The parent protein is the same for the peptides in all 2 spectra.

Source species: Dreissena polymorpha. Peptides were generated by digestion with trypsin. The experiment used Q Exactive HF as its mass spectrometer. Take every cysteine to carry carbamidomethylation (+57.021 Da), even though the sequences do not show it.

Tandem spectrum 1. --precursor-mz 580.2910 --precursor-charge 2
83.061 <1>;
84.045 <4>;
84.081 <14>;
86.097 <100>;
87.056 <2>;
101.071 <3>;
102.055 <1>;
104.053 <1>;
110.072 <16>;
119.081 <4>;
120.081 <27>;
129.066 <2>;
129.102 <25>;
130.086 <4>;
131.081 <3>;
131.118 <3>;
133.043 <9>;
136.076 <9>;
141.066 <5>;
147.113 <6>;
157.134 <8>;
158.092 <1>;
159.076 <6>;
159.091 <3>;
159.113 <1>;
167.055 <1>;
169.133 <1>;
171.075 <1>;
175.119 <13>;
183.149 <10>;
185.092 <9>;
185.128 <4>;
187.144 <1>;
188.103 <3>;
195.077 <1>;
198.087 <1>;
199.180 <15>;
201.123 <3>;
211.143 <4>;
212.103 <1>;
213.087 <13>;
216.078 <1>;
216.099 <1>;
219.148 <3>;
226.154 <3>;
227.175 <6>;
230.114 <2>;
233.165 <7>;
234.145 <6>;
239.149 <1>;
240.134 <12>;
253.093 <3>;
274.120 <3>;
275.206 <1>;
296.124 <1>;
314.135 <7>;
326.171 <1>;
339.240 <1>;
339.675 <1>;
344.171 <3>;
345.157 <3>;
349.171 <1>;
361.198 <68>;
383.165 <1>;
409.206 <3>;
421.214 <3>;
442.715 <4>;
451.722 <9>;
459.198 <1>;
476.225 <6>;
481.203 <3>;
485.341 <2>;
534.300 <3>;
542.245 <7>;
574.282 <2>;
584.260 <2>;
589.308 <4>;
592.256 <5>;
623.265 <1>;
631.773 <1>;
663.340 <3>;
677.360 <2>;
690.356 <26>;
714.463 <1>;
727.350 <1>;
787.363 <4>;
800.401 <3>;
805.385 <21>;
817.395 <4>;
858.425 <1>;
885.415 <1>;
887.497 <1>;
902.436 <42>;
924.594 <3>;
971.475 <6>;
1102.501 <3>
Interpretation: ASVPDTIDWR
Conf.: confident
Also possible: nothing close
Marked peaks:
m/z 86.097: immonium L/I
m/z 131.081: a2
m/z 141.066: b2-H2O
m/z 158.092: y1-NH3
m/z 159.076: b2
m/z 159.091: immonium W
m/z 175.119: y1
m/z 185.092: internal PD-CO
m/z 213.087: internal PD
m/z 240.134: b3-H2O
m/z 296.124: internal PDT-H2O
m/z 314.135: internal PDT
m/z 344.171: y2-NH3
m/z 361.198: y2
m/z 442.715: y7-H2O 2+
m/z 451.722: y7 2+
m/z 459.198: y3-NH3
m/z 476.225: y3
m/z 542.245: internal PDTID
m/z 589.308: y4
m/z 690.356: y5
m/z 805.385: y6
m/z 885.415: y7-NH3
m/z 902.436: y7

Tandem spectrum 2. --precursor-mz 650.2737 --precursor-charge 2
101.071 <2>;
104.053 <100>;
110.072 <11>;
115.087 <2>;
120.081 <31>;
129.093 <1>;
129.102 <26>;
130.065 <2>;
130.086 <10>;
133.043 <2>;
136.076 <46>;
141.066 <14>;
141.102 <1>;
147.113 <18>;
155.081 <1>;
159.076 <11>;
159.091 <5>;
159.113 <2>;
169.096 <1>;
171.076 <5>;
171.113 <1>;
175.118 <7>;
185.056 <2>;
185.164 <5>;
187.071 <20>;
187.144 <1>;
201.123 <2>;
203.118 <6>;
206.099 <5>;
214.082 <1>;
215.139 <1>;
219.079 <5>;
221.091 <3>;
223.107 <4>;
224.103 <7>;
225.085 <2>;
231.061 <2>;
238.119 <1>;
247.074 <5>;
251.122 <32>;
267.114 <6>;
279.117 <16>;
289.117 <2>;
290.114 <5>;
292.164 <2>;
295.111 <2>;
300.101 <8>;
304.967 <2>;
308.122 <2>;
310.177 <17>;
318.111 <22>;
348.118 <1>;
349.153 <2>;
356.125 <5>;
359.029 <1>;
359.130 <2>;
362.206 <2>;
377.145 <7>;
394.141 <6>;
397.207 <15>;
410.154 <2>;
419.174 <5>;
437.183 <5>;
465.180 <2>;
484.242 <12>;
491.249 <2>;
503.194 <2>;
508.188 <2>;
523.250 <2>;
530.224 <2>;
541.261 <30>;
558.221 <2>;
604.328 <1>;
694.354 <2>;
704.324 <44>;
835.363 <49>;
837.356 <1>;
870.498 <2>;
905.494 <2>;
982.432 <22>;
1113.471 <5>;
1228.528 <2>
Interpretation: ADMFMYGSSYK
Conf.: confident
Also possible: nothing close
Marked peaks:
m/z 104.053: immonium M
m/z 120.081: immonium F
m/z 129.102: y1-H2O
m/z 130.086: y1-NH3
m/z 136.076: immonium Y
m/z 147.113: y1
m/z 159.076: a2
m/z 187.071: b2
m/z 219.079: internal DM-CO
m/z 221.091: internal YG
m/z 247.074: internal DM
m/z 251.122: internal MF-CO
m/z 267.114: internal MY-CO
m/z 279.117: internal MF
m/z 290.114: a3
m/z 292.164: y2-H2O
m/z 295.111: internal MY
m/z 300.101: b3-H2O
m/z 308.122: internal YGS
m/z 310.177: y2
m/z 318.111: b3
m/z 394.141: internal DMF
m/z 397.207: y3
m/z 410.154: internal MFM
m/z 437.183: a4
m/z 465.180: b4
m/z 484.242: y4
m/z 523.250: y5-H2O
m/z 541.261: y5
m/z 704.324: y6
m/z 835.363: y7
m/z 982.432: y8
m/z 1113.471: y9

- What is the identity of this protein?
  Counting factor associated protein D (DPMN_137614, A0A9D4JHU1).

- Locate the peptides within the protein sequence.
  ADMFMYGSSYK (84-94), ASVPDTIDWR (332-341).

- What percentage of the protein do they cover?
  Coverage = 21/553 residues = 4%.